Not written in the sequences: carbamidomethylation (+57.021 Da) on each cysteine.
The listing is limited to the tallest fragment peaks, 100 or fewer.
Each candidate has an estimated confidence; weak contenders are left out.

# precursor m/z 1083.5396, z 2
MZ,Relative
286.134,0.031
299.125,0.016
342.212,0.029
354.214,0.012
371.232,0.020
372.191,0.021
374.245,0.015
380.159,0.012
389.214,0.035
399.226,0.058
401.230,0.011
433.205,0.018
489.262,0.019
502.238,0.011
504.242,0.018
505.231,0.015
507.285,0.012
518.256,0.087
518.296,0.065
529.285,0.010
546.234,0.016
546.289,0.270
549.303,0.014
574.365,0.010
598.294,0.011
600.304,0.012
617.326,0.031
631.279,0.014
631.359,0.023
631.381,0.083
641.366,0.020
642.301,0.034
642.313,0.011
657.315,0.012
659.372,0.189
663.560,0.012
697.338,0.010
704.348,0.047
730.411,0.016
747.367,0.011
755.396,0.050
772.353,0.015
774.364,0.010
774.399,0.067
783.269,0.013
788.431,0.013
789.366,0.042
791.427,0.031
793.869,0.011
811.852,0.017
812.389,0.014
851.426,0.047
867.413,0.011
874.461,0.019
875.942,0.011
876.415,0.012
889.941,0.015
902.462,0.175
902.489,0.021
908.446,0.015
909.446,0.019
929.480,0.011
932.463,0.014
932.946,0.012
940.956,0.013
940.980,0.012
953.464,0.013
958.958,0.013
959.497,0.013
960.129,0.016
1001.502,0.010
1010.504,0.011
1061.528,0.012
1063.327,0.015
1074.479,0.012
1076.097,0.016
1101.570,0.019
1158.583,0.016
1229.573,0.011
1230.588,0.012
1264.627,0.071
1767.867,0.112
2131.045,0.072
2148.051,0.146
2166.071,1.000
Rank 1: GDLLFIDQPTGTGFSVEQNK (almost certain)
Molecular formula: C96H148N24O33; Precursor mass error: +0.3 ppm; Protein: Pheromone-processing carboxypeptidase KEX1 (KEX1, P09620); Position in protein: 133-152; Observed mass: 2165.065 Da
Ions assigned: y3-NH3 at 372.19, internal LLF at 374.25, y3 at 389.21, b4 at 399.23, internal FIDQ at 504.24, y4 at 518.26, a5 at 518.30, b5 at 546.29, y5-NH3 at 600.30, y5 at 617.33, a6 at 631.38, b6-H2O at 641.37, b6 at 659.37, y6 at 704.35, b7 at 774.40, y7 at 851.43, a8 at 874.46, b8 at 902.46, y8 at 908.45, y17-NH3^2+ at 932.46, y17^2+ at 940.98, y12 at 1264.63, y16 at 1767.87, precursor at 2166.07

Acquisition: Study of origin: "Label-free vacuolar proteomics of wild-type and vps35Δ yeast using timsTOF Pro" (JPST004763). Source organism: Saccharomyces cerevisiae. Conditions of this sample: strain: BY4741; material: isolated vacuoles; genotype: vps35 deletion; time: stationary phase. Protease used: trypsin. The instrument used was timsTOF Pro.